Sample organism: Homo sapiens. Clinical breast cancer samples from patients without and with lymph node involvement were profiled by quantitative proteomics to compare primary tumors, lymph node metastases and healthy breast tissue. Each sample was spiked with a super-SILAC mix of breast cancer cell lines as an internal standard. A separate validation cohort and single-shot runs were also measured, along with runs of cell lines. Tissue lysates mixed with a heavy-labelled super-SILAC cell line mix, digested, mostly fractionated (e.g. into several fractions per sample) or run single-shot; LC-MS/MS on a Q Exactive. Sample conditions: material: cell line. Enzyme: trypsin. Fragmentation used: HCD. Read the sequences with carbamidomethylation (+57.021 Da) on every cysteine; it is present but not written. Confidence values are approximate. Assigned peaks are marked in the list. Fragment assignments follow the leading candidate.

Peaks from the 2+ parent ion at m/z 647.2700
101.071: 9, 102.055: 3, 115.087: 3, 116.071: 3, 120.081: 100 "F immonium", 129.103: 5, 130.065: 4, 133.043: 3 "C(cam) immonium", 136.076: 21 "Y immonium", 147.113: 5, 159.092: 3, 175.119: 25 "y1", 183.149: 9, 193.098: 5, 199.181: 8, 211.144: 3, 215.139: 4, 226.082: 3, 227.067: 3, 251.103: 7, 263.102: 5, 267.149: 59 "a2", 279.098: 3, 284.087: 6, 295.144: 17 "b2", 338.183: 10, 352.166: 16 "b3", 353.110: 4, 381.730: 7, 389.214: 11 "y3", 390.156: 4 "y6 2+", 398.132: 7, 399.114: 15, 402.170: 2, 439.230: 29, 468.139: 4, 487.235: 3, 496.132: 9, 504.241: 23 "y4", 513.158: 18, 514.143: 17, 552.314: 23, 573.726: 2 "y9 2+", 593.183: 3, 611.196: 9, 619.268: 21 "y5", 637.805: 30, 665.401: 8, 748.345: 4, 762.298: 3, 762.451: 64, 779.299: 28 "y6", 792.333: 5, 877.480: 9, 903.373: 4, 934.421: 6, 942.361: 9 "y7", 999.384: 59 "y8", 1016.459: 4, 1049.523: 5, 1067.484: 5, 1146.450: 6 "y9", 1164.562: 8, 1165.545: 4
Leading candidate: FFGYCN[Deamidated]DVDR
Assignment confidence: good
Modified residues: deamidation on N6; Share of listed intensity explained: 50%; Species: Homo sapiens; Observed mass: 1292.525 Da; Order taken from the database: V8-D9